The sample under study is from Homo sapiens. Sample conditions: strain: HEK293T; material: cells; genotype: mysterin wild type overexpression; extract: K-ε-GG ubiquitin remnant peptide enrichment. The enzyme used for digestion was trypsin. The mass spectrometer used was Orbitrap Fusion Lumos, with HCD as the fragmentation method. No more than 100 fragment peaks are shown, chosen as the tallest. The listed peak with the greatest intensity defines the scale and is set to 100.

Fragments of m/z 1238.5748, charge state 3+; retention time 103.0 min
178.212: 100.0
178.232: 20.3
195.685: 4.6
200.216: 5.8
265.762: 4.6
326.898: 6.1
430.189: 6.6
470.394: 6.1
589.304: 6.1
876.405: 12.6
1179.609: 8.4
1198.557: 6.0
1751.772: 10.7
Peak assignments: 589.30 is y5 | 876.41 is y15²⁺ | 1179.61 is y10 | 1751.77 is y15
Top hit: LC[Carbamidomethyl]K[GG]DGTWTTVLVDDMLPC[Carbamidomethyl]DEAGC[Carbamidomethyl]LLFSQAQR
Match confidence: 0.60
Lower-ranked matches: another sequence or form (prob. 0.40)
Observed mass: 3712.703 Da